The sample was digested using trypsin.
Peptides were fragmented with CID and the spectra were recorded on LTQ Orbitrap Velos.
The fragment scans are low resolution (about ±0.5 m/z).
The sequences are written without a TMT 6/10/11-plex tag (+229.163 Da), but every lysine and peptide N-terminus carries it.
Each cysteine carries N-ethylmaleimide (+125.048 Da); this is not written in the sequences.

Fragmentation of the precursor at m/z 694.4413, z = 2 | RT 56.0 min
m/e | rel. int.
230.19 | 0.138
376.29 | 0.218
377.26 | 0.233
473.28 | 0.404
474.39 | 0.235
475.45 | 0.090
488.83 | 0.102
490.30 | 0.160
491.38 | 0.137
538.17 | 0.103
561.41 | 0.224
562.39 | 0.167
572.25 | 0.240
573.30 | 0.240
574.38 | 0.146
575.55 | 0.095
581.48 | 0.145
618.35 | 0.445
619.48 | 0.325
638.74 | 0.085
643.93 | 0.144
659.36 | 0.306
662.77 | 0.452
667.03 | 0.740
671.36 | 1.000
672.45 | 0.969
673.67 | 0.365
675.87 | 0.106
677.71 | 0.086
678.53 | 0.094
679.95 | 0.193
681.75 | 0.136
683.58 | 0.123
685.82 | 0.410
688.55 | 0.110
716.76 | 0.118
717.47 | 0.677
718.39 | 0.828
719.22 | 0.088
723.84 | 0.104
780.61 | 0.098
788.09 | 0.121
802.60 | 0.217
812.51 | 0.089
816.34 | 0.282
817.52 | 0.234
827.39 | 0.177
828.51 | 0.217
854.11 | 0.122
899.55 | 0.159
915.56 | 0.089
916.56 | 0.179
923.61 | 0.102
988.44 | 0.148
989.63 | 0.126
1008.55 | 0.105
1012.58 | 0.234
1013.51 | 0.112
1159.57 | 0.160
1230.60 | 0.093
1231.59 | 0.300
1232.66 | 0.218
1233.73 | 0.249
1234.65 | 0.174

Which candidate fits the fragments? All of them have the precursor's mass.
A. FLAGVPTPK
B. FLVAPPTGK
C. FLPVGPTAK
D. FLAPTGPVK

A, that is, FLAGVPTPK.

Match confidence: 0.99
Explained peaks:
- 376.29: y1
- 473.28: y2
- 574.38: y3
- 671.36: y4
- 827.39: y6
- 377.26: b1
- 490.30: b2
- 561.41: b3
- 618.35: b4
- 717.47: b5
- 915.56: b7
- 1012.58: b8
- 685.82: p-H2O++
- 1013.51: b8 isotope